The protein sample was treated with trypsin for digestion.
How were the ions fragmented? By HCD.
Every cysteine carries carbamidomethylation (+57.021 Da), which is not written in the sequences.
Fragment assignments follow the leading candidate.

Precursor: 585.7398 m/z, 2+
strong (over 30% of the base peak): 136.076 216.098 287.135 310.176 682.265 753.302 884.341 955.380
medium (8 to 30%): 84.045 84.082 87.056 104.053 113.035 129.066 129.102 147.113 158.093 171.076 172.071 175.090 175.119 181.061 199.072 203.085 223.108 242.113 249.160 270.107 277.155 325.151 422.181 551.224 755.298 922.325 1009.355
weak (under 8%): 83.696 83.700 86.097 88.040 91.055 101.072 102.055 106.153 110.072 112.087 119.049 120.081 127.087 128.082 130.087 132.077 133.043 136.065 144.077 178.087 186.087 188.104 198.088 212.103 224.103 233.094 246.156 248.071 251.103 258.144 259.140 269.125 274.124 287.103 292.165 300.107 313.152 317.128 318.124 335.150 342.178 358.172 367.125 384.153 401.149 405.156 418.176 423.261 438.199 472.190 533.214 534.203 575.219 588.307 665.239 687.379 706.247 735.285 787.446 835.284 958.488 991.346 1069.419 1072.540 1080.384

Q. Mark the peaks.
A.
m/z 175.119: y1 +R
m/z 335.150: y2 +C
m/z 422.181: y3 +S
m/z 551.224: y4 +E
m/z 682.265: y5 +M
m/z 753.302: y6 +A
m/z 884.341: y7 +M
m/z 955.380: y8 +A
m/z 1069.419: y9 +N
m/z 216.098: b2 +TN
m/z 287.135: b3 +A
m/z 418.176: b4 +M
m/z 158.093: y1-NH3
m/z 318.124: y2-NH3
m/z 405.156: y3-NH3
m/z 533.214: y4-H2O
m/z 534.203: y4-NH3
m/z 665.239: y5-NH3
m/z 735.285: y6-H2O
m/z 198.088: b2-H2O
m/z 199.072: b2-NH3
m/z 269.125: b3-H2O
m/z 270.107: b3-NH3
m/z 401.149: b4-NH3
m/z 472.190: b5-NH3
m/z 188.104: a2
m/z 259.140: a3
m/z 175.090: int. AM-CO
m/z 186.087: int. NA
m/z 203.085: int. AM
m/z 248.071: int. SC
m/z 274.124: int. AMA
m/z 317.128: int. NAM
m/z 84.045: Imm-E-H2O
m/z 87.056: Imm-N
m/z 102.055: Imm-E
m/z 104.053: Imm-M
m/z 112.087: Imm-R-NH3
m/z 133.043: Imm-C(cam)

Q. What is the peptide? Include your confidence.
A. TNAMAMESCR
Est. probability: 99%
Alternative assignments: n/a

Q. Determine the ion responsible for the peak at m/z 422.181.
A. Peak at m/z 422.181, assigned y3: the last 3 residues (SCR), charge 1+.